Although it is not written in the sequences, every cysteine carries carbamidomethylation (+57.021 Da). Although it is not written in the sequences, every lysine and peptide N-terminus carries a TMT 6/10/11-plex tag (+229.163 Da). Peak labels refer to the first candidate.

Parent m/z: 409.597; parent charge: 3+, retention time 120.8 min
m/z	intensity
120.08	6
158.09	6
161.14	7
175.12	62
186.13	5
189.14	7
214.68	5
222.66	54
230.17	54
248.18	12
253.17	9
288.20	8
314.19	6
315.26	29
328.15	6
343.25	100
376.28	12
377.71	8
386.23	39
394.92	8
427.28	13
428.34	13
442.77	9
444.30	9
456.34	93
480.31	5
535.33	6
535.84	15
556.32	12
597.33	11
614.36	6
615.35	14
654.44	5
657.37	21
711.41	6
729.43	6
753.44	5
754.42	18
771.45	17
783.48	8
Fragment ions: {"158.09": "y1-NH3", "175.12": "y1", "222.66": "y3(2+)", "230.17": "tag ion", "314.19": "y2-NH3", "315.26": "a1", "328.15": "PTE internal", "343.25": "b1", "377.71": "y6-NH3(2+)", "386.23": "y6(2+)", "427.28": "y3-NH3", "428.34": "a2", "442.77": "y7(2+)", "444.30": "y3", "456.34": "b2", "556.32": "y4-NH3", "597.33": "PTELR internal", "654.44": "b4", "657.37": "y5-NH3", "753.44": "y6-H2O", "754.42": "y6-NH3", "771.45": "y6", "783.48": "b5"}
Best match: LIPTELRR
Estimated confidence: confident
Chemical formula: C52[13C]4H100N15[15N]O14
Monoisotopic mass: 1225.7709 Da
Backbone bonds with an ion: 5 of 7
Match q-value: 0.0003
Protein's organism: Homo sapiens
Order taken from the database: P3-T4, L6-R7

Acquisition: Organism(s): Homo sapiens. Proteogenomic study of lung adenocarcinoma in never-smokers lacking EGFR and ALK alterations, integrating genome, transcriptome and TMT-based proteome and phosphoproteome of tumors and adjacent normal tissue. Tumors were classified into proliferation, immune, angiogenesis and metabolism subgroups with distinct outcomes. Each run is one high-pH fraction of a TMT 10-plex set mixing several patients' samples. The peptides come from proteins digested with trypsin. Acquisition details: instrument Q Exactive, fragmentation HCD.